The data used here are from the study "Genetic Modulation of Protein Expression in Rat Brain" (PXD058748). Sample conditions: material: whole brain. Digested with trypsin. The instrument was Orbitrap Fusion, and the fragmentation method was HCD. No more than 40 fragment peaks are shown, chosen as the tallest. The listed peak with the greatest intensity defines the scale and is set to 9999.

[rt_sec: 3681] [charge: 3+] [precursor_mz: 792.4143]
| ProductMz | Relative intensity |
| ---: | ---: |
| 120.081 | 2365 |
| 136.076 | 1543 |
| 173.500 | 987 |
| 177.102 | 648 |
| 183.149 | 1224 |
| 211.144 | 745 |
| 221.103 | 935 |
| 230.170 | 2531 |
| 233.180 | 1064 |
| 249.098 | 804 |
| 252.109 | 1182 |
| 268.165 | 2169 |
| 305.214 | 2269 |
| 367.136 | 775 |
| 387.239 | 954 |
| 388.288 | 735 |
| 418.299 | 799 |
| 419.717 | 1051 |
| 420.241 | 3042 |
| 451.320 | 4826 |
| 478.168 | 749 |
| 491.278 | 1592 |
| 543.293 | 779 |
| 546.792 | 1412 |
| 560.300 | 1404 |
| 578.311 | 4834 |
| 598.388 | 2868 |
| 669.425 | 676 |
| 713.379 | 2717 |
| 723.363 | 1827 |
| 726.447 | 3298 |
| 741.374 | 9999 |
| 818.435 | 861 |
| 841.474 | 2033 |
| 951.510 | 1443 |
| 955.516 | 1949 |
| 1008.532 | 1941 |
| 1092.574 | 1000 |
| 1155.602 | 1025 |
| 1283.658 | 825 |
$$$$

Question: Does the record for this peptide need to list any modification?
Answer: Yep: a TMTpro tag on the N-terminus and a TMTpro tag on K16.

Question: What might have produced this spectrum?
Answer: [TMTpro]-DASYPLGFQHNDGAFK[TMTpro], 99%

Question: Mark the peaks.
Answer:
ion	m/z
imm. F	120.081
imm. Y	136.076
int PL-CO	183.149
int PL	211.144
int HN	252.109
int PLG	268.165
intact tag	305.214
int HND	367.136
b_1	420.241
y_1	451.320
b_2	491.278
int PLGFQ	543.293
y_7++	546.792
b_3-H2O	560.300
b_3	578.311
y_2	598.388
y_3	669.425
a_4	713.379
b_4-H2O	723.363
y_4	726.447
b_4	741.374
y_5	841.474
b_6	951.510
y_6	955.516
b_7	1008.532
y_7	1092.574
b_8	1155.602
b_9	1283.658

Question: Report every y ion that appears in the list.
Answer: y1, y2, y3, y4, y5, y6 and y7.

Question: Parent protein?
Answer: Tudor domain-containing protein 3 (Tdrd3, Q66HC1), residues 389 to 404; number of other genes with the same peptide: 1.

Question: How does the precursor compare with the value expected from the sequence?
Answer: Using the theoretical m/z of 792.4140, one obtains an error of +0.3 ppm.

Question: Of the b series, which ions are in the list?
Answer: b1, b2, b3, b4, b6, b7, b8 and b9.